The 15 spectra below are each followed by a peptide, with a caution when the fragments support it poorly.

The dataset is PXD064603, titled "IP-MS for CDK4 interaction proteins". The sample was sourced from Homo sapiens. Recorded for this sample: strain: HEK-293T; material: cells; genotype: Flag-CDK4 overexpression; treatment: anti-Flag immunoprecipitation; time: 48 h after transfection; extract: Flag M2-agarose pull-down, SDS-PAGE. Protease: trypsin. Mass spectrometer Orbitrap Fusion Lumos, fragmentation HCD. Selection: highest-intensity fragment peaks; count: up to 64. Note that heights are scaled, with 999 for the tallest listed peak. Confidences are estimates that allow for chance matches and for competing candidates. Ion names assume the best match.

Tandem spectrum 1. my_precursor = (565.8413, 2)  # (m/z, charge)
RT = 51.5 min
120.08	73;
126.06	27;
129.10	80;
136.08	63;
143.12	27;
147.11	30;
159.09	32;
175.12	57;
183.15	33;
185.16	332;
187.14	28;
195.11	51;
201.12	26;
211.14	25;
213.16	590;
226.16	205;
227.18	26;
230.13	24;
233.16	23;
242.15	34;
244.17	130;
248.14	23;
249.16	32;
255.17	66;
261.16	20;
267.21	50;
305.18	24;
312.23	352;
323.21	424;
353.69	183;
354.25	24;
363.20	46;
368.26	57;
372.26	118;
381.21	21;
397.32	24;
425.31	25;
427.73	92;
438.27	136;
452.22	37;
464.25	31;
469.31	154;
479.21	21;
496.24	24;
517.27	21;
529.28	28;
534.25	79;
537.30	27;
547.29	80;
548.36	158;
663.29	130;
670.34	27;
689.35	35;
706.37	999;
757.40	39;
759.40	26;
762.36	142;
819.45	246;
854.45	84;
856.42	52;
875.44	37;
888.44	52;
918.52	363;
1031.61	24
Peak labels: y1+ +R 175.12; y3+ +C[Propionamide]F 496.24; y5+ +PI 706.37; y5++ 353.69; y6+ +I 819.45; y7+ +V 918.52; y8+ +L 1031.61; b2+ +VL 213.16; b3+ +V 312.23; b4+ +I 425.31; y3-NH3+ 479.21; y5-NH3+ 689.35; a2+ 185.16; a4+ 397.32; int. IP-CO 183.15; int. IP 211.14; immonium F 120.08
ID: VLVIPIC[Propionamide]FR
Probability: 75%
Other contenders: n/a

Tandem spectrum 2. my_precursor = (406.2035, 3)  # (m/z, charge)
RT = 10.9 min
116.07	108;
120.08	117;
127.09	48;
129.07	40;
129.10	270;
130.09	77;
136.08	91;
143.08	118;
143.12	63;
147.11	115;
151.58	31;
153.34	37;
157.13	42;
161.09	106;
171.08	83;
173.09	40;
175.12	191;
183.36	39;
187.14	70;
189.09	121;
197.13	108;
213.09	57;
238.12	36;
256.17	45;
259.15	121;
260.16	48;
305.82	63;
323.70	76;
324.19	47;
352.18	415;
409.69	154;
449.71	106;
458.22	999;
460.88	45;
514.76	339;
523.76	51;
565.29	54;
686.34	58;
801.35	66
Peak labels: y1+ +R 175.12; y3++ +RE[Carbamidomethyl] 259.15; y5++ +AD 352.18; y6++ +D 409.69; y7++ +P 458.22; y7+++ 305.82; y8++ +L 514.76; y9++ +T 565.29; b2+ +ST 189.09; y6-NH3+ 801.35; y7-NH3++ 449.71; b2-H2O+ 171.08; a2+ 161.09; int. PD 213.09
ID: STLPDADRE[Carbamidomethyl]R
Probability: 65%
Other contenders: STLPDAD[Carbamidomethyl]RER, 10%
Localization is not certain.

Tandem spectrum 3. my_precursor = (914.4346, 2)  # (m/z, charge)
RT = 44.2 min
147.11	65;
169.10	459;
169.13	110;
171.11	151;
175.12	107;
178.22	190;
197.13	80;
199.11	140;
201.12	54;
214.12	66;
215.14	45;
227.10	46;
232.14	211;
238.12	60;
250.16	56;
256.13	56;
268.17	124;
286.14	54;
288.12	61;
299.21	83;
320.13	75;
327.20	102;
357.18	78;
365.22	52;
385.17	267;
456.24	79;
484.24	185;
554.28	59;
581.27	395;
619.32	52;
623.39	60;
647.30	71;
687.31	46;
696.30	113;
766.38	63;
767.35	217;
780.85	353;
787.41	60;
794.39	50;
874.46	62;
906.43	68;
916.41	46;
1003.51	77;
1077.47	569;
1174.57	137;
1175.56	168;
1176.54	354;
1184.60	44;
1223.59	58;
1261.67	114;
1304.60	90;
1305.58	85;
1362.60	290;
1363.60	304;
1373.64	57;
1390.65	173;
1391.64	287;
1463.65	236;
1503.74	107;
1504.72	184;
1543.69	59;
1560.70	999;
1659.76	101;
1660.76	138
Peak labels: y1+ +R 175.12; y4+ +SFD[Carbamidomethyl] 581.27; y5+ +D 696.30; y8+ +YFA 1077.47; y9+ +V 1176.54; y10+ +E 1305.58; y11+ +G 1362.60; y12+ +T 1463.65; y13+ +P 1560.70; y13++ 780.85; y14+ +V 1659.76; b2+ +AP 169.10; b3+ +V 268.17; b4+ +P 365.22; y13-NH3+ 1543.69; b3-H2O+ 250.16; int. PV-CO 169.13; int. PT-CO 171.11; int. PV 197.13; int. PT 199.11; int. PTG-H2O 238.12; int. PTG 256.13; int. GEV 286.14; int. TGE 288.12; int. FD[Carbamidomethyl] 320.13; int. PTGE 385.17; int. PTGEV 484.24; int. PTGEVY 647.30; y11+ M+1 1363.60; y14+ M+1 1660.76
ID: APVPTGEVYFADSFD[Carbamidomethyl]R
Probability: 60%
Other contenders: n/a

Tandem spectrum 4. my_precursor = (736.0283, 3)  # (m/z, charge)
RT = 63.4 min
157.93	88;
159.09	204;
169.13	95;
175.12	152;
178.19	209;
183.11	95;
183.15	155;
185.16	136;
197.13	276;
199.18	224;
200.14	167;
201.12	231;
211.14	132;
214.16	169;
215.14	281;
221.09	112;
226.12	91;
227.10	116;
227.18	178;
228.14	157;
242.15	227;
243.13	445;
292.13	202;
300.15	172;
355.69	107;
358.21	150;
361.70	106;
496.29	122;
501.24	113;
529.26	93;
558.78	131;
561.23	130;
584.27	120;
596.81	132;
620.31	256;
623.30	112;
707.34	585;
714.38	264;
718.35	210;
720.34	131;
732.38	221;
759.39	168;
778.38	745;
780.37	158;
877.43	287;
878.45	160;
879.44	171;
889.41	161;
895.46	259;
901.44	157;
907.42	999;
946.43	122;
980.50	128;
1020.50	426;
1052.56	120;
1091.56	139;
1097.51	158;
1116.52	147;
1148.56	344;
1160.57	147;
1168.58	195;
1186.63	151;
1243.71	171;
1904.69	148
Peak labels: none
ID: none found

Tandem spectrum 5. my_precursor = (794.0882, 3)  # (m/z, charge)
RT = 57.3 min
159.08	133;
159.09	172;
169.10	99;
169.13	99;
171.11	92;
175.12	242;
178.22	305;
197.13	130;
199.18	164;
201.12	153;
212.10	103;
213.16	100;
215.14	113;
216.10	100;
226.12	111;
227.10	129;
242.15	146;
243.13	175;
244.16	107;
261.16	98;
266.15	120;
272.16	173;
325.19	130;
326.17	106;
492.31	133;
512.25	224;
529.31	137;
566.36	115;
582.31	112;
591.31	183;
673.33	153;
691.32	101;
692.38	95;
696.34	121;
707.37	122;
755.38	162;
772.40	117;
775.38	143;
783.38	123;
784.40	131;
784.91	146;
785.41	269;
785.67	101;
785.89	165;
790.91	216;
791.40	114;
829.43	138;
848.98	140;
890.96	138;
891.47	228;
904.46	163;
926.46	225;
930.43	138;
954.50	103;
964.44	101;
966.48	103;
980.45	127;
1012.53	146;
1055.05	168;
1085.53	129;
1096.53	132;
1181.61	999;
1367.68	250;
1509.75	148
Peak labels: y10+ 1181.61; y10++ 591.31; y11+ +W 1367.68; y13+ +AA 1509.75; y13++ 755.38; y14++ +A 790.91; y16++ +SL 890.96; y20++ 1055.05; b2+ +SA 159.08; b3+ +L 272.16; b6+ +SAV 529.31; y10-H2O++ 582.31; b17-NH3++ 829.43; a3+ 244.16; int. AVA 242.15; immonium W 159.09; y16++ M+1 891.47
ID: SALSAVASLAAAWPQLHQGC[Propionamide]SLK
Probability: 35%
Other contenders: n/a

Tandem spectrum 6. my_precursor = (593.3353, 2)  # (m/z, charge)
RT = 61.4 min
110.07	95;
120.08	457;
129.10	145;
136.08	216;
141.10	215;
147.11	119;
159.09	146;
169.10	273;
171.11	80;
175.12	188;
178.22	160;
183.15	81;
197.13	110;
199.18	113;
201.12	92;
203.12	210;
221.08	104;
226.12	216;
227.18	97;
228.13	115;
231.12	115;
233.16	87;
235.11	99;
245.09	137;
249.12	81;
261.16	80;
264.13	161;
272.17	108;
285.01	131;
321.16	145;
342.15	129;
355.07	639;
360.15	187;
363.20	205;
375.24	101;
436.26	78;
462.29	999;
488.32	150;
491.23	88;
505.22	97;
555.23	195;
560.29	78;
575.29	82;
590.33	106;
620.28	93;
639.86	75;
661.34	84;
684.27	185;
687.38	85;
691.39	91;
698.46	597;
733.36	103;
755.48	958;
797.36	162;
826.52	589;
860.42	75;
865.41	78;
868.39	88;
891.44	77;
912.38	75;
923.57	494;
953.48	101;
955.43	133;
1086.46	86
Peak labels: y1+ +R 175.12; y3+ +SI 375.24; y4+ +L 488.32; y6+ +PI 698.46; y7+ +G 755.48; y8+ +A 826.52; y9+ +P 923.57; y9++ 462.29; b3+ +[Formyl]-FSP 360.15; b2-H2O+ 245.09; b3-H2O+ 342.15; a2+ 235.11; int. PA-CO 141.10; int. PA 169.10; int. IL-CO 199.18; int. LS 201.12; int. PAG 226.12; int. IL 227.18; immonium F 120.08
ID: [Formyl]-FSPAGPILSIR
Probability: 85%
Other contenders: FS[Formyl]PAGPILSIR, 5%
Localization is not certain.

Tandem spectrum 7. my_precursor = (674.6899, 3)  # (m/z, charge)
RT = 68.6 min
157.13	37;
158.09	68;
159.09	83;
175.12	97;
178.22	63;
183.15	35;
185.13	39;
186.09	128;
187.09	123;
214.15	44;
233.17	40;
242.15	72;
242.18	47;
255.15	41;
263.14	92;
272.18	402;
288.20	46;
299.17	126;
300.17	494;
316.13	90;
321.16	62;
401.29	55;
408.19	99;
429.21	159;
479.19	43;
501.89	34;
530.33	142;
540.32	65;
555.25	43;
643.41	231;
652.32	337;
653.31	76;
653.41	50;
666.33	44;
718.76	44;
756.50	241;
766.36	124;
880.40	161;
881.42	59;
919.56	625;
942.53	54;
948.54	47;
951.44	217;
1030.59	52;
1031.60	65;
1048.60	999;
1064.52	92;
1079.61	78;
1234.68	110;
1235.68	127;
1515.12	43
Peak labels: y2+ +C[Propionamide]K 321.16; y3+ +S 408.19; y4+ +F 555.25; y5+ +P 652.32; y6+ +N 766.36; y7+ +N 880.40; y8+ +A 951.44; y9+ +L 1064.52; b2+ +NA 186.09; b3+ +I 299.17; b5+ +QL 540.32; a2+ 158.09
ID: NAIQLLASFLANNPFSC[Propionamide]K
Probability: 75%
Other contenders: n/a

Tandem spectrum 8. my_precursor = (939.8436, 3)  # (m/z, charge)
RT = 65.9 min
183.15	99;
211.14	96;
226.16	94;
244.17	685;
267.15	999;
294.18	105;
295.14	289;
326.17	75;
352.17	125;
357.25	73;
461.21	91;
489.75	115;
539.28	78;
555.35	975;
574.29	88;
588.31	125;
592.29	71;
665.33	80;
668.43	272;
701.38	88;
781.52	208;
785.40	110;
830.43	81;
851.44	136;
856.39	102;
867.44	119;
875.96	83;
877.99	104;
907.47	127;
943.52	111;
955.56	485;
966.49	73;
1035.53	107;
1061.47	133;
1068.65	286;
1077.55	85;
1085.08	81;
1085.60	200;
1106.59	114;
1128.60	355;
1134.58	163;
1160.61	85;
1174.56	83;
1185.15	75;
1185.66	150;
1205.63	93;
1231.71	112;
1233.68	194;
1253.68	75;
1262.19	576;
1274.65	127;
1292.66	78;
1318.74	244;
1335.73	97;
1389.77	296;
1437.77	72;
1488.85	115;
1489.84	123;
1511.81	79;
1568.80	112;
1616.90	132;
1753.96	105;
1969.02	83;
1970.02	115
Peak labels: y2+ +PK 244.17; y3+ +L 357.25; y5+ +PT 555.35; y6+ +L 668.43; y7+ +L 781.52; y8+ +C[Propionamide] 955.56; y9+ +L 1068.65; y10+ +Y 1231.71; y11+ +S 1318.74; y12+ +A 1389.77; y13+ +V 1488.85; y14+ +Q 1616.90; y15+ +H 1753.96; y19++ 1085.08; y20++ +S 1128.60; y21++ +L 1185.15; y22++ +P 1233.68; y23++ +G 1262.19; y24++ +F 1335.73; b2+ +FF 295.14; b3+ +G 352.17; b12++ 665.33; y2-H2O+ 226.16; y23-NH3++ 1253.68; b11-H2O++ 592.29; b15-H2O+ 1568.80; b15-NH3++ 785.40; a2+ 267.15; int. PL-CO 183.15; int. PL 211.14; y21++ M+1 1185.66
ID: FFGPLSSNTLHQVASYLC[Propionamide]LLPTLPK
Probability: 90%
Other contenders: n/a

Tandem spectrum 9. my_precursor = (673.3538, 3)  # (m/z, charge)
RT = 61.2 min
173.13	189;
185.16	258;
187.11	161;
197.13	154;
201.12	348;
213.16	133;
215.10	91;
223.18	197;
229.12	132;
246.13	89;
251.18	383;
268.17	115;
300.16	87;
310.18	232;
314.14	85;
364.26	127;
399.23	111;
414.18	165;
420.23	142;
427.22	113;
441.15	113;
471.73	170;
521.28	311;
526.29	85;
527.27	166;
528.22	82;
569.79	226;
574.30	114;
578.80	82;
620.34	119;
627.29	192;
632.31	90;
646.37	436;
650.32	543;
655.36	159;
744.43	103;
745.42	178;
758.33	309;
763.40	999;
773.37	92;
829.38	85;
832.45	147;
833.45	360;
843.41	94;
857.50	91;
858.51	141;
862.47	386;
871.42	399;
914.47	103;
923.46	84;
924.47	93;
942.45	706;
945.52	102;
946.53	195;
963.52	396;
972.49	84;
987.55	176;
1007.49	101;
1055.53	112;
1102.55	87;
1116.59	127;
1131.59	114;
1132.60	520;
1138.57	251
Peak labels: y3+ +C[Propionamide]VK 420.23; y4+ +T 521.28; y5+ +E 650.32; y6+ +L 763.40; y7+ +V 862.47; y8+ +T 963.52; b4+ 528.22; b5+ +V 627.29; b6+ +M 758.33; b7+ +L 871.42; b8+ +A 942.45; b8++ 471.73; b9+ +L 1055.53; b10++ +T 578.80; y5-H2O+ 632.31; b10-H2O+ 1138.57; b10-H2O++ 569.79; int. TV-CO 173.13; int. VL-CO 185.16; int. TV 201.12; int. VL 213.16; int. EV 229.12
ID: NFHEVMLALTVLETC[Propionamide]VK
Probability: 70%
Other contenders: n/a

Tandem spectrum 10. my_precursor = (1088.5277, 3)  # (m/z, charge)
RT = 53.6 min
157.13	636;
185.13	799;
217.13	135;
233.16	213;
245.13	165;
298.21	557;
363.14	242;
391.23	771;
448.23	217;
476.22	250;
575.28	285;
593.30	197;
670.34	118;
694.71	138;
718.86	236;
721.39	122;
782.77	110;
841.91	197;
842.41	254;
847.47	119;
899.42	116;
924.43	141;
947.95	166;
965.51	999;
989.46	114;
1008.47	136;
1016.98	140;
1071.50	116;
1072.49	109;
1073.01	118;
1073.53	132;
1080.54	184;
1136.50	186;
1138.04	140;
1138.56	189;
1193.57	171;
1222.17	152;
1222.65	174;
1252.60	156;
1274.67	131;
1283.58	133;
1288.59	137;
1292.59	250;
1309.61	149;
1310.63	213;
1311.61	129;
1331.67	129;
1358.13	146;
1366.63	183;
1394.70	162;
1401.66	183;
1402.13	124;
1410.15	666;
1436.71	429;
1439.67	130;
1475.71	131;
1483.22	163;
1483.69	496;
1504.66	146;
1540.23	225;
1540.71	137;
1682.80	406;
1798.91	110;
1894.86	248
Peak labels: y3+ +PFK 391.23; y5+ +SD 593.30; y6+ +K 721.39; y8+ +PF 965.51; y9+ +D 1080.54; y11+ +TE 1310.63; y14+ +PFQ 1682.80; y14++ 841.91; y15++ +D 899.42; y16++ +P 947.95; y18++ +LH 1073.01; y22++ 1309.61; y23++ +N 1366.63; y24++ +S 1410.15; y25++ +F 1483.69; y25+++ 989.46; y26++ +L 1540.23; b2+ +AL 185.13; b3+ +L 298.21; y5-H2O+ 575.28; y23-NH3++ 1358.13; a2+ 157.13; int. PF-CO 217.13; int. PF 245.13; y14++ M+1 842.41
ID: ALLFSNN[Deamidated]TQELHPDPFQTEDPFKSDPFK
Probability: 40%
Other contenders: ALLFSNNTQ[Deamidated]ELHPDPFQTEDPFKSDPFK, 40%; ALLFSN[Deamidated]NTQELHPDPFQTEDPFKSDPFK, 5%
Localization is not certain.

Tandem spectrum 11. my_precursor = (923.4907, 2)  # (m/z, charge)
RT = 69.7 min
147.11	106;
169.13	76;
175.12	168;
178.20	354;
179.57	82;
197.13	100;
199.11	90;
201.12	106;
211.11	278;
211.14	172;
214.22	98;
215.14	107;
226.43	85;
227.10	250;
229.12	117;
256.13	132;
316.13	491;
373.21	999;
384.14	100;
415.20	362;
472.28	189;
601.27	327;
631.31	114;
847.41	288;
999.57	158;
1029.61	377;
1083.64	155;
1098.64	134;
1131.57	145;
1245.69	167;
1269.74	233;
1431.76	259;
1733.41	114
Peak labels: y1+ +K 147.11; y3+ +PE 373.21; y4+ +V 472.28; y9+ 999.57; y10+ +V 1098.64; y13+ +GEF 1431.76; b2+ +[Acetyl]-C[Carbamidomethyl]L 316.13; b3+ +V 415.20; b5+ +GE 601.27; b7+ +FV 847.41; int. VP-CO 169.13; int. VP 197.13; int. PE-CO 199.11; int. PE 227.10
ID: [Acetyl]-C[Carbamidomethyl]LVGEFVSDVLLVPEK
Probability: 85%
Other contenders: n/a

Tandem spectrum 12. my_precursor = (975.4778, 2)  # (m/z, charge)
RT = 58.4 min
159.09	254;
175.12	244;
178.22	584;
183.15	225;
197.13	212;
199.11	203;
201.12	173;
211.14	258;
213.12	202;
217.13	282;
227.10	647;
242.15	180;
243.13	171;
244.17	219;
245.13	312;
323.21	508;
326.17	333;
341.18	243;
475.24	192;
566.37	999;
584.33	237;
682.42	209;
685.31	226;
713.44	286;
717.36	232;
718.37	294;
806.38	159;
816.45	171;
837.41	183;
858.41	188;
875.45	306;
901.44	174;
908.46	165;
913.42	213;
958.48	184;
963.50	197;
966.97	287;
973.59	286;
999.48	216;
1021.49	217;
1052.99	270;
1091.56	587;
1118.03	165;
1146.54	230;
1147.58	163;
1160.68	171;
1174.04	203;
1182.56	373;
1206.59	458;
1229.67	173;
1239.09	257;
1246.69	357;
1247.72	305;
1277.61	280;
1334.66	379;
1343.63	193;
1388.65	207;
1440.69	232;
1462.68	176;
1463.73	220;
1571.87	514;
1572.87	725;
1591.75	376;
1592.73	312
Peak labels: y1+ +R 175.12; y4+ +GWG 475.24; y6+ +LE 717.36; y7+ +V 816.45; y8+ +F 963.50; y10+ +GA 1091.56; y11+ +D 1206.59; y12+ +Q 1334.66; y13+ +Q 1462.68; y14+ +E 1591.75; y16++ +PI 901.44; b2+ +FP 245.13; b7+ 858.41; a2+ 217.13; immonium W 159.09; y6+ M+1 718.37
ID: FPIEQQDGAFVLEGWGR isolated at M+1
Probability: 90%
Other contenders: n/a

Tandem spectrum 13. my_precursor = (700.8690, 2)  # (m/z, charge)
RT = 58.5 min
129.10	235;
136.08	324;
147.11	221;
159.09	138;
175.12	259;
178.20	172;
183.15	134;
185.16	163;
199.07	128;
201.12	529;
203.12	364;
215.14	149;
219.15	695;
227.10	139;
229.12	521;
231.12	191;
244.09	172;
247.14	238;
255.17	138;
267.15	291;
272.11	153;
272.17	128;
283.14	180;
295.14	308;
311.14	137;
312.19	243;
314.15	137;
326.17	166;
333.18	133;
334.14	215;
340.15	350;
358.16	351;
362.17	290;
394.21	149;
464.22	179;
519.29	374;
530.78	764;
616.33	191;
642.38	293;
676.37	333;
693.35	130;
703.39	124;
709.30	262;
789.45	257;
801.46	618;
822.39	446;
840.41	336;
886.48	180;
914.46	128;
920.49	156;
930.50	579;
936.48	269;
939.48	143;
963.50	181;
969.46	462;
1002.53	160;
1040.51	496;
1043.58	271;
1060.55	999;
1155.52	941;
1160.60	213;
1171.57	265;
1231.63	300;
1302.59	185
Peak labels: y1+ +R 175.12; y7+ 801.46; y8+ +E 930.50; y9+ +L 1043.58; b2+ +[Formyl]-IS 229.12; b3+ +E 358.16; b3-H2O+ 340.15; a2+ 201.12
ID: [Formyl]-ISELEGNLQTLR
Probability: 25%
Other contenders: IS[Formyl]ELEGNLQTLR, 10%
Localization is not certain.

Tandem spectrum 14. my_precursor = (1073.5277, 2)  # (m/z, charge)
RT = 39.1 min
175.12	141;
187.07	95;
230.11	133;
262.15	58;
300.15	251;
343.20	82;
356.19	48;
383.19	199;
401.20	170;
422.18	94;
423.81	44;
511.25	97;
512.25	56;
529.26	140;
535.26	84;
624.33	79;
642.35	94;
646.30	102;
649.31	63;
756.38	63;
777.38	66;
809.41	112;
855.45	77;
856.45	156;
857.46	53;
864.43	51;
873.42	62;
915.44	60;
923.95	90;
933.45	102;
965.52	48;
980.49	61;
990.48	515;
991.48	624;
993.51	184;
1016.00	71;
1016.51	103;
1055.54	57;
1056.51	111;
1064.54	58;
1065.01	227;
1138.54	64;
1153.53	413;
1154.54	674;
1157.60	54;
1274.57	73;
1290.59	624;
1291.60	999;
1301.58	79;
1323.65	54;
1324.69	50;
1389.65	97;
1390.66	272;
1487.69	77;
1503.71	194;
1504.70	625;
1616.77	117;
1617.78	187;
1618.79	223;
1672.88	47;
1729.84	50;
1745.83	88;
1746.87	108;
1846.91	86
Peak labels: y1+ +R 175.12; y2+ +S 262.15; y3+ +C[Carbamidomethyl] 422.18; y4+ +L 535.26; y5+ +N 649.31; y6+ +Q 777.38; y8+ +GV 933.45; y9+ +G 990.48; y10+ +Y 1153.53; y11+ +H 1290.59; y12+ +V 1389.65; y13+ +N[Deamidated] 1504.70; y14+ +I 1617.78; y14++ 809.41; y15+ +Q 1745.83; y15++ 873.42; y16+ +T 1846.91; y16++ 923.95; y17++ +L 980.49; y18++ +A 1016.00; b2+ +DA 187.07; b3+ +L 300.15; b4+ +T 401.20; b5+ +Q 529.26; b6+ +I 642.35; b8+ +N[Deamidated]V 856.45; b9+ +H 993.51; y8-H2O+ 915.44; y13-NH3+ 1487.69; y15-H2O++ 864.43; b4-H2O+ 383.19; b5-H2O+ 511.25; b6-H2O+ 624.33; b10-H2O+ 1138.54; p-H2O++ 1064.54; p-NH3++ 1065.01; int. TQ 230.11; int. LTQ 343.20; int. QNL 356.19; y9+ M+1 991.48; y18++ M+1 1016.51; y14+ M+1 1618.79
ID: DALTQIN[Deamidated]VHYGGVQNLC[Carbamidomethyl]SR
Probability: 35%
Other contenders: n/a

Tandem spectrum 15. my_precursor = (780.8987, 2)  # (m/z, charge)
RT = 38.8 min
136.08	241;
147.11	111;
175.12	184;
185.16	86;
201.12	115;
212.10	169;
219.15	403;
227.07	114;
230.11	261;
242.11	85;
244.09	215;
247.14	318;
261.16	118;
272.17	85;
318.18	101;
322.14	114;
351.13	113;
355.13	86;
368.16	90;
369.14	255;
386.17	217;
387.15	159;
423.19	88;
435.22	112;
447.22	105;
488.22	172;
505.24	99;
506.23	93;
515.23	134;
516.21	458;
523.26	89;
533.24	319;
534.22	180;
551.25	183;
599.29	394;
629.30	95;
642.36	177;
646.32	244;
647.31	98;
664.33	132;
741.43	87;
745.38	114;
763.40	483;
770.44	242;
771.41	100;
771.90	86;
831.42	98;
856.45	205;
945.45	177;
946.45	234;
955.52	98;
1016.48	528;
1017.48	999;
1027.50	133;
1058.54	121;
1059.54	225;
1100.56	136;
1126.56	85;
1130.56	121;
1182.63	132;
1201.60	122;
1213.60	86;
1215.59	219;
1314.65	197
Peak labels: y1+ +K 147.11; y3+ +NG 318.18; y4+ +E 447.22; y7+ +PLI 770.44; y10+ +GD[Carbamidomethyl]T 1100.56; y11+ +D 1215.59; y12+ +V 1314.65; b2+ +FV 247.14; y11-H2O++ 599.29; a2+ 219.15; p-H2O++ 771.90
ID: FVVDGD[Carbamidomethyl]TPLIENGK
Probability: 70%
Other contenders: n/a